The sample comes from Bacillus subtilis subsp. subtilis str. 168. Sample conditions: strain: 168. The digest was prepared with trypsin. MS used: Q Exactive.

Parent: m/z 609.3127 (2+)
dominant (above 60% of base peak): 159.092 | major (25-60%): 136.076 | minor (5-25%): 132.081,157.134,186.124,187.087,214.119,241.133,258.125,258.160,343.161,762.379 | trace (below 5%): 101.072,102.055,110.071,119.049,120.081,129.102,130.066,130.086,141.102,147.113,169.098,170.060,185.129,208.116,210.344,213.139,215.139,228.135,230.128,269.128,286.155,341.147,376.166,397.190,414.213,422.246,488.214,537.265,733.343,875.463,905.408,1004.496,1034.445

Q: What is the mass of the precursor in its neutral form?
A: With 1.00728 as the proton mass, (m/z − 1.00728) × 2 = 1216.611 Da.

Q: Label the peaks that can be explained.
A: 147.113 = y1, 537.265 = y4, 762.379 = y6, 875.463 = y7, 214.119 = b2, 343.161 = b3, 129.102 = y1-H2O, 130.086 = y1-NH3, 186.124 = a2, 341.147 = internal PQD, 488.214 = internal PQDF, 101.072 = imm. Q, 102.055 = imm. E, 120.081 = imm. F

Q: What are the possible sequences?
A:
* NVEIPQDFQK [99%]

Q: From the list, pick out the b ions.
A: b2 and b3.

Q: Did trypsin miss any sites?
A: Missed sites: 0.

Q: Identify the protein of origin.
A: SPbeta prophage-derived pesticidal crystal protein-like YokG (yokG, O32000), residues 60 to 69.

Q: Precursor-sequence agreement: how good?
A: A theoretical m/z of 609.3117 puts the error at +1.7 ppm.